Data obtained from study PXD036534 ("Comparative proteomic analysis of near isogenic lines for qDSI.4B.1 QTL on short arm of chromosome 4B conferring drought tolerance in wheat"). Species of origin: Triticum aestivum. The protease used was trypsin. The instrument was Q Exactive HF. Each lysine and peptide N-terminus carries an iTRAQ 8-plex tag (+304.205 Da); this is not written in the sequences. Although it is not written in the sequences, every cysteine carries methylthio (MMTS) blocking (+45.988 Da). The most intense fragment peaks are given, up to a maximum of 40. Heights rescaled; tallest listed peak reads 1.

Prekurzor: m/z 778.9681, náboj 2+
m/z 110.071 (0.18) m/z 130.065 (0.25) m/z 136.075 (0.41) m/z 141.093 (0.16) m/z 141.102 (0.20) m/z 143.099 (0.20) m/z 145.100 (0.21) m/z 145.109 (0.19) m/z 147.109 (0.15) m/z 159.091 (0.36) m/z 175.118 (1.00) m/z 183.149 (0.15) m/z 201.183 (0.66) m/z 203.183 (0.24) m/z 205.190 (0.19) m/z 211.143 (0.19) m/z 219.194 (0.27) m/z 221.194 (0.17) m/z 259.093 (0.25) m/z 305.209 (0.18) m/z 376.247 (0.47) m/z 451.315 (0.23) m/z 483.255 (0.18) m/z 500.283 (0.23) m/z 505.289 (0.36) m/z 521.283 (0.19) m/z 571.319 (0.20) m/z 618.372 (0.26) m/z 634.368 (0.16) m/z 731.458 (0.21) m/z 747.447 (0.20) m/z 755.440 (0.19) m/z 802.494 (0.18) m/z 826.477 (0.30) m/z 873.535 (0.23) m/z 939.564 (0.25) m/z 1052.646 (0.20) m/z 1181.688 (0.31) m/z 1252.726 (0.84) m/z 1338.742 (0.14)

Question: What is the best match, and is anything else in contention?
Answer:
1. AELLAAIAPLDR - very strong, 99%

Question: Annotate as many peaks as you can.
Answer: 175.118 is y1; 376.247 is b1; 505.289 is b2; 1181.688 is y11; 826.477 is y8; 618.372 is b3; 939.564 is y9; 500.283 is y4; 873.535 is b6; 731.458 is b4; 571.319 is y5; 1052.646 is y10; 211.143 is internal-PL; 755.440 is y7; 802.494 is b5; 305.209 is intact tag; 483.255 is y4-NH3; 183.149 is internal-PL-CO

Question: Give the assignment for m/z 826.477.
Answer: m/z 826.477 corresponds to y8, i.e. the last 8 residues (AAIAPLDR), charge 1+.

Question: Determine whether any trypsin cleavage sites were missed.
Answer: Zero missed sites.

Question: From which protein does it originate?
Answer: Plastid lipid-associated protein/fibrillin conserved domain-containing protein (LOC123090812, A0A3B6IMN3), residues 93 to 104.

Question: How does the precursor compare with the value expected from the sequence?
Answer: By calculation the m/z is 778.9693, which means an error of -1.5 ppm.